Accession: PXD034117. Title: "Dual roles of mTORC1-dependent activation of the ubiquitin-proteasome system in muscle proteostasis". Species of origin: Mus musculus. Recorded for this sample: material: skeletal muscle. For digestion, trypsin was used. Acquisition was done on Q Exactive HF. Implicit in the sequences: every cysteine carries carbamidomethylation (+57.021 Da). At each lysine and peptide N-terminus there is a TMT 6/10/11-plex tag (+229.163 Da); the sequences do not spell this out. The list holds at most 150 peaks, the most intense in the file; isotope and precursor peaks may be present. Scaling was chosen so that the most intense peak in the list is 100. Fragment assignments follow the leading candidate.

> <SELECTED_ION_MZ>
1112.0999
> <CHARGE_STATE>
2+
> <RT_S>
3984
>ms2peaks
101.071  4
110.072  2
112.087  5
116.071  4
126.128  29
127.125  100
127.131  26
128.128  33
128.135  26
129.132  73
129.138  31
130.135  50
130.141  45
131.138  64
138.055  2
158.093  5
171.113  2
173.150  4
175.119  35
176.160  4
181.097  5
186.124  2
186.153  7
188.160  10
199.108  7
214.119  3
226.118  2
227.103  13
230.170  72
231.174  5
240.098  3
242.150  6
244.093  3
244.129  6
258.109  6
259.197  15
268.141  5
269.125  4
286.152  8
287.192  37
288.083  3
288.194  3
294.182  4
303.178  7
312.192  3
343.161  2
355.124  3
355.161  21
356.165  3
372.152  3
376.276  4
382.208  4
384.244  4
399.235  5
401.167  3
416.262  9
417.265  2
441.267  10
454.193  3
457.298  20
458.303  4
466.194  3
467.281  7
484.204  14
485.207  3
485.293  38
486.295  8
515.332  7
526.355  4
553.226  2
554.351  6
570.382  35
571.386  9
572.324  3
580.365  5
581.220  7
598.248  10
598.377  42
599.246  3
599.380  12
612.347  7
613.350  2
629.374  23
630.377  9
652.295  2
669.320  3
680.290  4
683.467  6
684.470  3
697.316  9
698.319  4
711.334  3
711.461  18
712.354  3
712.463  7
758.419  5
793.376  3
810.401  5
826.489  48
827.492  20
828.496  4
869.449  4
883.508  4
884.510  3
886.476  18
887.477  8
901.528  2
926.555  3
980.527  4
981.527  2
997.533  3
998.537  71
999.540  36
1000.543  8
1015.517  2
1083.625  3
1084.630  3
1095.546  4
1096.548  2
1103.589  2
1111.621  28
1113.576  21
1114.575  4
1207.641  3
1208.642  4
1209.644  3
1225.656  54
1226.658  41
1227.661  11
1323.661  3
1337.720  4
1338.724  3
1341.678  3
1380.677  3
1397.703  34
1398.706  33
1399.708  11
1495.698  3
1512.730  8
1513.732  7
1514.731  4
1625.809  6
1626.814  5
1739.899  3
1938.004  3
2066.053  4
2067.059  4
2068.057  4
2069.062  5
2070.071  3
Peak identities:
175.119	y1 +R
303.178	y2 +Q
416.262	y3 +L
515.332	y4 +V
629.374	y5 +N
758.419	y6 +E
886.476	y7 +Q
1015.517	y8 +E
1225.656	y10 +LP
1397.703	y12 +GD
1512.730	y13 +D
1625.809	y14 +L
287.192	b1 +G
384.244	b2 +P
485.293	b3 +T
598.377	b4 +L
711.461	b5 +L
826.489	b6 +D
883.508	b7 +G
998.537	b8 +D
1337.720	b11 +LPE
158.093	y1-NH3
286.152	y2-NH3
399.235	y3-NH3
612.347	y5-NH3
869.449	y7-NH3
1095.546	y9-NH3
1207.641	y10-H2O
1323.661	y11-NH3
1380.677	y12-NH3
1495.698	y13-NH3
467.281	b3-H2O
580.365	b4-H2O
980.527	b8-H2O
259.197	a1
457.298	a3
570.382	a4
683.467	a5
171.113	internal-PT-CO
181.097	internal-PT-H2O
186.124	internal-NV-CO
199.108	internal-PT
214.119	internal-NV
227.103	internal-PE
240.098	internal-EQ-H2O
242.150	internal-LQ
244.093	internal-EN
258.109	internal-EQ
288.083	internal-DGD
294.182	internal-PTL-H2O
312.192	internal-PTL
343.161	internal-ENV
355.161	internal-PEQ
372.152	internal-QEN
401.167	internal-LDGD
484.204	internal-PEQE
598.248	internal-PEQEN
697.316	internal-PEQENV
101.071	imm Q
112.087	imm R-NH3
230.170	intact tag
126.128	reporter
127.125	reporter
127.131	reporter
128.128	reporter
128.135	reporter
129.132	reporter
129.138	reporter
130.135	reporter
130.141	reporter
131.138	reporter
231.174	intact tag iso1
288.194	b1 iso1
356.165	internal-PEQ iso1
417.265	y3 iso1
458.303	a3 iso1
485.207	internal-PEQE iso1
486.295	b3 iso1
571.386	a4 iso1
599.246	internal-PEQEN iso1
599.380	b4 iso1
613.350	y5-NH3 iso1
630.377	y5 iso1
684.470	a5 iso1
698.319	internal-PEQENV iso1
712.463	b5 iso1
827.492	b6 iso1
828.496	b6 iso2
884.510	b7 iso1
887.477	y7 iso1
981.527	b8-H2O iso1
999.540	b8 iso1
1000.543	b8 iso2
1096.548	y9-NH3 iso1
1226.658	y10 iso1
1227.661	y10 iso2
1338.724	b11 iso1
1398.706	y12 iso1
1399.708	y12 iso2
1513.732	y13 iso1
1514.731	y13 iso2
1626.814	y14 iso1
Top hit: GPTLLDGDLPEQENVLQR (secure)
Calculated monoisotopic mass: 2222.1746 Da; Error: +4.8 ppm; Intensity explained: 87%; Backbone bonds with an ion: 16 of 17; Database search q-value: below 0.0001; Organism: Mus musculus